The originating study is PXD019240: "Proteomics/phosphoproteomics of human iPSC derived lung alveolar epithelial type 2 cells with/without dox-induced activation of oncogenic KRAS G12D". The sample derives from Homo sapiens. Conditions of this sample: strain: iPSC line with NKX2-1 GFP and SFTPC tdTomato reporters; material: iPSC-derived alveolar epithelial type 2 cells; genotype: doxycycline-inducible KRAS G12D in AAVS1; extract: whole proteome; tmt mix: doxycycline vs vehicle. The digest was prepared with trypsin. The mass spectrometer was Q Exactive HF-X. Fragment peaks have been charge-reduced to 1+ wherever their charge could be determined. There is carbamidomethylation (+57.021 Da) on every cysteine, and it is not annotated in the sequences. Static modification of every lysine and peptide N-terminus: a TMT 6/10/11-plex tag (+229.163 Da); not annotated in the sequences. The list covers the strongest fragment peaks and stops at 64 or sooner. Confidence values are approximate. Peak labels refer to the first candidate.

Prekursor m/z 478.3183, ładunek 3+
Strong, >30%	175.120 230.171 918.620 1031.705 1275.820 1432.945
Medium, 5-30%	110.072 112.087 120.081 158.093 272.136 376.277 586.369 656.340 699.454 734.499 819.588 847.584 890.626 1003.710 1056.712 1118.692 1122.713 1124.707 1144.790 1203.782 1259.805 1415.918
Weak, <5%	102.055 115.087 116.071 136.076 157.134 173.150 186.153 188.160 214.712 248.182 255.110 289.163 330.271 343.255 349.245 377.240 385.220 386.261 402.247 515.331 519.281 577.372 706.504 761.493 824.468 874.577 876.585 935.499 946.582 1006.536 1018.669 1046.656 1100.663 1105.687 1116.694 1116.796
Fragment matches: y1 +R = 175.120 | y2 +N = 289.163 | y3 +I = 402.247 | y4 +L = 515.331 | y5 +A = 586.369 | y6 +L = 699.454 | y7 +K = 1056.712 | b1 +F = 377.240 | b2 +K = 734.499 | b3 +L = 847.584 | b4 +A = 918.620 | b5 +L = 1031.705 | b6 +I = 1144.790 | y1-NH3 = 158.093 | y2-NH3 = 272.136 | y3-NH3 = 385.220 | a1 = 349.245 | a2 = 706.504 | a3 = 819.588 | a4 = 890.626 | a5 = 1003.710 | a6 = 1116.796 | precursor = 1432.945 | R-NH3 immonium = 112.087 | F immonium = 120.081 | tag ion = 230.171
Suggested sequence: FKLALINR
Confidence in the match: very high
Mods: only the fixed ones
Molecular formula: C62[13C]8H119N15[15N]2O14
Monoisotopic mass: 1431.9331 Da
Source protein: Coatomer subunit alpha (COPA, P53621)
Protein's organism: Homo sapiens
Residues whose order the peaks leave open: none